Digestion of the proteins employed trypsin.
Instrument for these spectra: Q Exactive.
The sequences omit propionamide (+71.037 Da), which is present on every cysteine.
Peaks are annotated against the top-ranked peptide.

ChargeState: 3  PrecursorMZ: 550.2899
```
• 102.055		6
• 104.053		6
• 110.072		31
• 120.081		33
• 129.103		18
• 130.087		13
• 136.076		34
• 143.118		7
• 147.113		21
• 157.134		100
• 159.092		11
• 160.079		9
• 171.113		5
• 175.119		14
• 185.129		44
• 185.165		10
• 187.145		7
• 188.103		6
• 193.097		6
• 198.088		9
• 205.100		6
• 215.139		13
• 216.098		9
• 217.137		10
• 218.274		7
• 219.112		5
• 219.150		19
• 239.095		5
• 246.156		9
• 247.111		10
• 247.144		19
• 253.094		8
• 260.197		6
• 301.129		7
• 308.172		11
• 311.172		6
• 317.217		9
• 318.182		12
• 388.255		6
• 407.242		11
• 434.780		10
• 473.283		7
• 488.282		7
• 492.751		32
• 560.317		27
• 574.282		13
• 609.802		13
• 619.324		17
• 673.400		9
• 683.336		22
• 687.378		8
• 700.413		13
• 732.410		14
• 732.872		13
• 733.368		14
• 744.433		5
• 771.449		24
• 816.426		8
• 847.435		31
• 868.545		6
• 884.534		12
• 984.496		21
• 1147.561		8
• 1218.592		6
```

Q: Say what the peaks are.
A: y1 (147.113), y2 (260.197), y3 (317.217), y4 (388.255), y6 (619.324), y7 (732.410), y8 (847.435), y9 (984.496), y9^2 (492.751), y10 (1147.561), y10^2 (574.282), y11 (1218.592), y11^2 (609.802), y12^2 (683.336), y13^2 (732.872), b2 (185.129), y1-18 (129.103), y1-17 (130.087), a2 (157.134), internal IG-28 (143.118), internal IG (171.113), internal FA (219.112), internal VF-28 (219.150), internal VF (247.144), internal HD (253.094), internal YH (301.129), internal VFA (318.182), H immonium (110.072), F immonium (120.081), Y immonium (136.076), y13^2 13C (733.368)

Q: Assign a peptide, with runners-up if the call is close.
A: AIVFAYHDIGCAGLK, probability 99%

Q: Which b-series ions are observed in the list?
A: b2.

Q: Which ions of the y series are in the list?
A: y1, y2, y3, y4, y6, y7, y8, y9, y10, y11, y12 and y13.

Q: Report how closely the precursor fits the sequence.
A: The theoretical value, m/z 550.2887, yields a relative error of +2.2 ppm.

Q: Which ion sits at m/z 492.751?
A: The ion y9^2 accounts for m/z 492.751: the last 9 residues (HDIGCAGLK), charge 2+.